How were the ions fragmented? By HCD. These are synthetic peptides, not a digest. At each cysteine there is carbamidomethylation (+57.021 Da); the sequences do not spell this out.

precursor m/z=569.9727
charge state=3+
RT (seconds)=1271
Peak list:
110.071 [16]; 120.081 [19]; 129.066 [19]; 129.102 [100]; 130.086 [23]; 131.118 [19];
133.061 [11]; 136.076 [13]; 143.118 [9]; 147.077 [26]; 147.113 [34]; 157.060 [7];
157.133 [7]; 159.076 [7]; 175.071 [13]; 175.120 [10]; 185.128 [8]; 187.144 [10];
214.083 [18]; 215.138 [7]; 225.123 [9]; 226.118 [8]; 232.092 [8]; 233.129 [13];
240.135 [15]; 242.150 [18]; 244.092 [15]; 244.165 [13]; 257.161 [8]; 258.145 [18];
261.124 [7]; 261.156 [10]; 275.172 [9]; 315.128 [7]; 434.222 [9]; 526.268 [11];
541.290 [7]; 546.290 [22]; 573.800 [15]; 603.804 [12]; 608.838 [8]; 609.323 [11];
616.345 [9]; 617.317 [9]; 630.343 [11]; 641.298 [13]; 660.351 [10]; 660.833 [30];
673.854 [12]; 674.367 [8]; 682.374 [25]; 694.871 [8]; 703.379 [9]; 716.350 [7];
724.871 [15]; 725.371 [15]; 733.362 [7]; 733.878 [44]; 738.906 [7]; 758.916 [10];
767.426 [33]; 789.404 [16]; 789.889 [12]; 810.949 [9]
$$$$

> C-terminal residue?
Lysine (K)

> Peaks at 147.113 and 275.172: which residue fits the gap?
The peaks are 128.059 apart, matching glutamine (Q) with residue mass 128.059.

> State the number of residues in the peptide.
Number of residues: 15.

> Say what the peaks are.
ion	m/z
y1-H2O	129.10
y1	147.11
y13^2+	767.43
b12^2+	660.83
a2	147.08
y11^2+	682.37
y1-NH3	130.09
imm F	120.08
y2-NH3	258.15
b3-H2O	214.08
imm H	110.07
b2	175.07
y11-NH3^2+	673.85
b11^2+	603.80
b10-H2O^2+	526.27
y13-NH3^2+	758.92
y2	275.17
y14^2+	810.95
b3	232.09
y10^2+	608.84
y2-H2O	257.16
y12^2+	738.91
b2-H2O	157.06

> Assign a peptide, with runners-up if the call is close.
SSGLFNHRGIHNIQK [0.99]

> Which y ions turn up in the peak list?
y1, y2, y10, y11, y12, y13 and y14.

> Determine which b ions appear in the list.
b2, b3, b11 and b12.